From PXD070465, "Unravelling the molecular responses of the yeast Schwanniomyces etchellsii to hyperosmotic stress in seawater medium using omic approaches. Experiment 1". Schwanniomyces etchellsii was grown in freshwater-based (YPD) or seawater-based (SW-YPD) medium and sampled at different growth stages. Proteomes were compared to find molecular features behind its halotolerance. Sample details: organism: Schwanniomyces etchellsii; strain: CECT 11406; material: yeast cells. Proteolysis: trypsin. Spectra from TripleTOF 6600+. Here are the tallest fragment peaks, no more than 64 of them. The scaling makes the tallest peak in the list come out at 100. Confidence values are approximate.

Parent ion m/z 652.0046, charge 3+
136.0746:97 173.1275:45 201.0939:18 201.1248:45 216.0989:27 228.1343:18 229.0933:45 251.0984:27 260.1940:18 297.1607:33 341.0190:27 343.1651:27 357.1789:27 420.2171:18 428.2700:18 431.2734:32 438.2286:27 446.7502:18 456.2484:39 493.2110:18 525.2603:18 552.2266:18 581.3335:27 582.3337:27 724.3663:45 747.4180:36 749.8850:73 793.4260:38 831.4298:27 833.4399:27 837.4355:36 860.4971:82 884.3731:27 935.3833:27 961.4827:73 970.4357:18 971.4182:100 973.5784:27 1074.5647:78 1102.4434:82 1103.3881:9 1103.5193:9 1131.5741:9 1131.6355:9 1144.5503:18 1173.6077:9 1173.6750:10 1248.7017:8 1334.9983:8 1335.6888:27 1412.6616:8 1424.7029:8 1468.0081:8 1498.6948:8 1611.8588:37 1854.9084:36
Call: VDQLYSQDIVQAYAGKR
Est. probability: 90%
Elemental formula: C86H136N24O28; Calculated mass: 1952.9956 Da; Mass error: -1.9 ppm; Cleavages seen: 7 of 16; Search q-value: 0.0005; Observed mass: 1952.992 Da; Order not shown by the fragments: D2-Q3, S6-I9, Q11-Y13, A14-R17
Peak assignments: 431.2734: y4; 793.4260: y7; 446.7502: y8++; 1335.6888: y12; 749.8850: y13++; 1611.8588: y14; 1854.9084: y16; 343.1651: b3; 456.2484: b4; 438.2286: b4-H2O; 1144.5503: b10-NH3; 357.1789: internal-DQL; 136.0746: Y immonium